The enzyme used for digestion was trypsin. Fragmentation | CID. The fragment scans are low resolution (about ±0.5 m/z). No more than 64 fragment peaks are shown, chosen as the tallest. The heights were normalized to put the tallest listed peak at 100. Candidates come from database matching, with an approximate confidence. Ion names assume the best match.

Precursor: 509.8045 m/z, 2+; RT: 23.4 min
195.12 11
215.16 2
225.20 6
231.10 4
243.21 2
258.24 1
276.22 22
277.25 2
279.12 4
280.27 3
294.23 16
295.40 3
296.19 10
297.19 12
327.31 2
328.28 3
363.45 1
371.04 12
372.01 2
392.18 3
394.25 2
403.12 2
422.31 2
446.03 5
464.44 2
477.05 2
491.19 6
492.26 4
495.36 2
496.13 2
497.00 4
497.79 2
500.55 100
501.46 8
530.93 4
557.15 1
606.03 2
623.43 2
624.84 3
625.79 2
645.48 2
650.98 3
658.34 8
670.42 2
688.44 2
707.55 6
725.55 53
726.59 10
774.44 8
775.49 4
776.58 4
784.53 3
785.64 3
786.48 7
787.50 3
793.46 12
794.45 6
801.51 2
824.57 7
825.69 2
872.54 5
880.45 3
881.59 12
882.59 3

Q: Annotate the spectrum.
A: 195.12 is b2, 276.22 is b3-18, 294.23 is b3, 500.55 is prec-18^2, 670.42 is b7-18, 688.44 is b7, 707.55 is y7-18, 725.55 is y7, 726.59 is y7 M+1, 801.51 is b8, 824.57 is y8, 825.69 is y8 M+1, 872.54 is b9, 881.59 is y9, 882.59 is y9 M+1

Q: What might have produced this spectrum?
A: HGVPPVTLAK (very strong, 99%)

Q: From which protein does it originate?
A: Golgi-associated plant pathogenesis-related protein 1 (CGI_10010393, K1Q2L6), residues 104 to 113; it is shared, with other genes numbering 3.